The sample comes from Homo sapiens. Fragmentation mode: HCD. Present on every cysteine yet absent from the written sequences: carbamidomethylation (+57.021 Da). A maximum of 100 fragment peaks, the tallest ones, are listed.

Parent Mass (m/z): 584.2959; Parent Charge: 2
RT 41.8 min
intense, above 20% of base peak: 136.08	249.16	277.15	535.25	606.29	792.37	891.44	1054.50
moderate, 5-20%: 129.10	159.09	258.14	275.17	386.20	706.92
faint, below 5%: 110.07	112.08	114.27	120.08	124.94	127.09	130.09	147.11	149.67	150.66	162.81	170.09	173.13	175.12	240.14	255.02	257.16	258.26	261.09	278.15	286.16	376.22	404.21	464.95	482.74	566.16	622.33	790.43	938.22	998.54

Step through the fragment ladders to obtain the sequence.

With m/z 584.2959 and charge 2+, the precursor has a neutral mass of 1166.577 Da.

y series (read from the C-terminus; start 19.018, water plus a proton):
y1 147.11: +128.09 = K
y2 275.17: +128.06 = Q
y3 404.21: +129.04 = E
y4 535.25: +131.04 = M
y5 606.29: +71.04 = A
y6 792.37: +186.08 = W
y7 891.44: +99.07 = V
y8 1054.50: +163.06 = Y
End of the y ladder to MH+: 113.08 = L/I

b-ion series, N-terminus onward, starting at 1.007 (a proton):
b2 277.15: +276.14 = tentatively L/I + Y, order unknown
b3 376.22: +99.07 = V

Sequence matched: IYVWAMEQK (theoretical mass 1166.579 Da). The masses do not tell L from I, so that choice is not read from the ladders.

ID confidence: secure
Fragment assignments: 129.10 y1-H2O | 130.09 y1-NH3 | 136.08 immonium Y | 147.11 y1 | 159.09 immonium W | 249.16 a2 | 257.16 y2-H2O | 258.14 y2-NH3 | 261.09 int(ME) | 275.17 y2 | 277.15 b2 | 286.16 int(VW) | 376.22 b3 | 386.20 y3-H2O | 404.21 y3 | 535.25 y4 | 606.29 y5 | 792.37 y6 | 891.44 y7 | 1054.50 y8